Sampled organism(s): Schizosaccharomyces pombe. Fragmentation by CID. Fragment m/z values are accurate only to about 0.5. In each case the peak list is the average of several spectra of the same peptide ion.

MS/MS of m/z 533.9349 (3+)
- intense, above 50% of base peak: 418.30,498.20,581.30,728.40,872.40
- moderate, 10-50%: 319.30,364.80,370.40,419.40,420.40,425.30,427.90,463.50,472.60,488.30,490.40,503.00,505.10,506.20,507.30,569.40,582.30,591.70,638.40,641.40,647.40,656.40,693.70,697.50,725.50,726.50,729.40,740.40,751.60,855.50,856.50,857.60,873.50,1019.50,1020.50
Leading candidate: IGLDVASSEFYVDGK
Est. probability: 0.99
Modifications: none
Backbone bonds with an ion: 7 of 14
Source protein: Enolase 1-1 (eno101, P40370)
Residues: 243-257
Taxon: Schizosaccharomyces pombe
Fragment assignments: {"y3": 319.30, "y4": 418.30, "y5": 581.30, "y6": 728.40, "y6++": 364.80, "b5": 498.20, "b6": 569.40, "b7": 656.40, "b9": 872.40, "b10": 1019.50, "b12++": 641.40, "y9-H2O++": 507.30, "b7-H2O": 638.40, "b9-H2O++": 427.90, "y4 13C": 419.40, "y5 13C": 582.30, "y6 13C": 729.40, "b9 13C": 873.50, "b10 13C": 1020.50}